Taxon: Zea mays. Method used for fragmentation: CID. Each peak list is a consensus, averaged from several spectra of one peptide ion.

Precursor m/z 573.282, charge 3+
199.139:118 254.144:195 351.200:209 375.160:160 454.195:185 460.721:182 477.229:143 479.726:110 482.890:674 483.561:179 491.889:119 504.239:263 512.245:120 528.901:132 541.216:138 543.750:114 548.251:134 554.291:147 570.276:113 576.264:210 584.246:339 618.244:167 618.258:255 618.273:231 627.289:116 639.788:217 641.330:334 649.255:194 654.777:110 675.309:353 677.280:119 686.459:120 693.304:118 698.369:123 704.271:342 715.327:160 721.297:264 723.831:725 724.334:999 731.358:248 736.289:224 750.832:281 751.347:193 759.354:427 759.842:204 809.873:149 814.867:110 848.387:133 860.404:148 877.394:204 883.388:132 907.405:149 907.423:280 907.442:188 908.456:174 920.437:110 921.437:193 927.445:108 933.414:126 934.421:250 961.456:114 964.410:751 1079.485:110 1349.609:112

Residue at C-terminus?
Lysine, written K.

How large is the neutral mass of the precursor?
It is 1716.824 Da, since (m/z − 1.00728) × 3 gives that value.

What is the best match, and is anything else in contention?
1. VTAPANSISGVHC[+57.0215]YNK: 99%

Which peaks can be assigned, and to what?
b3-H2O 254.144
b4-H2O 351.200
y13(3+) 482.890
b6 554.291
internal-PANSIS 570.276
y4 584.246
y11(2+) 639.788
b7 641.330
y12(2+) 675.309
y5-NH3 704.271
y13-NH3(2+) 715.327
y5 721.297
y13(2+) 723.831
y13(2+) iso1 724.334
y14-NH3(2+) 750.832
y14(2+) 759.354
y15(2+) 809.873
y7 877.394
y8 964.410
y12 1349.609